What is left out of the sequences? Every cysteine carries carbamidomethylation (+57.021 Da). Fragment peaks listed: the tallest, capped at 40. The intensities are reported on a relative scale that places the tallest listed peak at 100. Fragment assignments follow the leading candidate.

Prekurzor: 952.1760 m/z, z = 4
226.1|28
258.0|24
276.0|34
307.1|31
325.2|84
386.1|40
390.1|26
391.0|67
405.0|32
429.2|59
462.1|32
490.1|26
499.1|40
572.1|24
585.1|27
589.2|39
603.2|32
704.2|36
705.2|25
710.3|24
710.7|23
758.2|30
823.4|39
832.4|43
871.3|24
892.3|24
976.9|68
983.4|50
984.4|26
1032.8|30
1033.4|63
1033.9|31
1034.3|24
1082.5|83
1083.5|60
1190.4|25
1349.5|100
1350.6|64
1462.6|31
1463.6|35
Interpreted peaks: {"y4": 429.2, "y5": 589.2, "y6": 704.2, "y7": 832.4, "y11": 1349.5, "y12": 1462.6, "y16++": 976.9, "y17++": 1033.4, "b2": 226.1, "b3": 325.2, "b6": 710.3, "b7": 823.4, "b8": 983.4, "b15++": 871.3, "y5-NH3": 572.1, "b3-H2O": 307.1, "b9 or y18++": 1082.5, "b8 13C": 984.4, "y11 13C": 1350.6, "y12 13C": 1463.6}
Top hit: KPVPCQICVCDNGNVLCDDVICDELKDCPNAK
Match confidence: 90%
Modifications: only the fixed ones | Elemental formula: C154H253N45O55S6 | Theoretical neutral mass: 3804.6708 Da | Share of listed intensity explained: 59% | Observed mass: 3804.675 Da | Residues whose order the peaks leave open: K1-P2, P4-Q6, V9-V15, C17-V20, C22-L25, P29-K32

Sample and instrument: The sample was digested using trypsin. Fragmentation by HCD. MS2 resolution: low (0.5 m/z tolerance).